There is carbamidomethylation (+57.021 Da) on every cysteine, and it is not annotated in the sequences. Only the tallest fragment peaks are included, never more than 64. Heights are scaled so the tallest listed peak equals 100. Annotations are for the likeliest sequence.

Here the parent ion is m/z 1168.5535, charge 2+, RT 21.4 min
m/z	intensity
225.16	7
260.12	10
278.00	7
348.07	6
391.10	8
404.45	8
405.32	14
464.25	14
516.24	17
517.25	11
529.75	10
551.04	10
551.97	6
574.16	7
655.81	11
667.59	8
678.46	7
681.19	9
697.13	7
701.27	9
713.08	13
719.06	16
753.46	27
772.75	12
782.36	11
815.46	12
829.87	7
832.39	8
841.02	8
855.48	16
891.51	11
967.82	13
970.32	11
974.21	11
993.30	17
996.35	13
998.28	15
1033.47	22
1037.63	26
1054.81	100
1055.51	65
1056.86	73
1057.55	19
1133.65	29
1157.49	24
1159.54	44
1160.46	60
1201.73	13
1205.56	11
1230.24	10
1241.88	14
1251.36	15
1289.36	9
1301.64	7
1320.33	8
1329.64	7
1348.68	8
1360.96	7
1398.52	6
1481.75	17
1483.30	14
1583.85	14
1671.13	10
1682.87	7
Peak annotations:
- b(2), 225.16
- y(3), 404.45
- b(4)-H2O, 405.32
- y(6), 753.46
- b(7), 782.36
- a(9), 970.32
- b(9), 998.28
- y(19)^2, 1056.86
- precursor-H2O^2, 1159.54
- precursor-NH3^2, 1160.46
- b(12)-NH3, 1251.36
- b(15), 1583.85
- b(16), 1682.87
Best match: HSPTEDDESAKAEADVHLKEK
Certainty: confident
Modified residues: none
Protein match: Microtubule-associated protein 1B (Map1b, P14873)
Measured neutral mass: 2335.092 Da
Order not fixed by the main ion series: H1-S2, P3-D7, E8-S9, A10-D15, H17-L18, K19-K21

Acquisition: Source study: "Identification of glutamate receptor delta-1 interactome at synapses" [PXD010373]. The origin of the sample is Mus musculus. Enzyme: trypsin. The peptide ions were fragmented by HCD; the mass spectrometer was Orbitrap Fusion Lumos. Expect fragment mass errors of up to 0.5 m/z.